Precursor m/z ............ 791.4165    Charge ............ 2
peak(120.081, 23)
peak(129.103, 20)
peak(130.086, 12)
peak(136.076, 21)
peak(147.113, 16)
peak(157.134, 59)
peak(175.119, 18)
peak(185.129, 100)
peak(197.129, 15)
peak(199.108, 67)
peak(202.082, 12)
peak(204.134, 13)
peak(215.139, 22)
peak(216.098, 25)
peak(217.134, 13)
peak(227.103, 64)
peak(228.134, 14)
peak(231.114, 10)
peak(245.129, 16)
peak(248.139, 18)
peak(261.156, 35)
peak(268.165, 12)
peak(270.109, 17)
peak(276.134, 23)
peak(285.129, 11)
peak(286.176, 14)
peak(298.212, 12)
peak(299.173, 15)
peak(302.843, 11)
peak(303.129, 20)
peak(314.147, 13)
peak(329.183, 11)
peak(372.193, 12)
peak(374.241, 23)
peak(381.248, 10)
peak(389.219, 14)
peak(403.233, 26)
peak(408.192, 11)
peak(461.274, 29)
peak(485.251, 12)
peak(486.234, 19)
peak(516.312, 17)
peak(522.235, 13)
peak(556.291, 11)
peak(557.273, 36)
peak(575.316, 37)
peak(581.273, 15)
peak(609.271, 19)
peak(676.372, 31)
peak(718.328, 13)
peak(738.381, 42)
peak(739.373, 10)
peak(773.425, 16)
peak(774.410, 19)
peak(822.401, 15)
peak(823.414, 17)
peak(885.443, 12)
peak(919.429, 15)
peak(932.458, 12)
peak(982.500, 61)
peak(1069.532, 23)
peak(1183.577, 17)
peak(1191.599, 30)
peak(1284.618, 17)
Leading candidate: IAITNSPFYNSLGGK (confidence 99%)
PTMs: none; Calculated mass: 1580.8199 Da; Bonds covered: 13 of 14; Taxon: Proteus mirabilis; Precursor neutral mass: 1580.818 Da
Annotated peaks:
120.081	imm F
129.103	y1-H2O
130.086	y1-NH3
136.076	imm Y
147.113	y1
157.134	a2
185.129	b2
204.134	y2
228.134	internal-LGG
261.156	y3
268.165	internal-AIT-H2O
286.176	internal-AIT
298.212	b3
303.129	internal-TNS
329.183	internal-ITN
374.241	y4
381.248	b4-H2O
408.192	internal-PFY
461.274	y5
522.235	internal-PFYN
575.316	y6
609.271	internal-PFYNS
738.381	y7
885.443	y8
982.500	y9
1069.532	y10
1183.577	y11
1284.618	y12

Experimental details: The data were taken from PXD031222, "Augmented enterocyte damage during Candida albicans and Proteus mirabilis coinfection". Species in the dataset: Candida albicans and Proteus mirabilis HI4320. Pellets were bead-beaten in SDS lysis buffer; supernatants were concentrated on C4 SPE. Proteins were reduced, alkylated, acetone-precipitated and digested with trypsin/LysC. Nano-LC on a 50 cm C18 column, positive ESI, Q Exactive HF data-dependent Top15 HCD, label-free. Experimental condition: strain: HI4320; medium: KBM cell culture medium; treatment: none (unconditioned medium); time: 5 h. Digestion protease: trypsin. MS instrument: Q Exactive HF.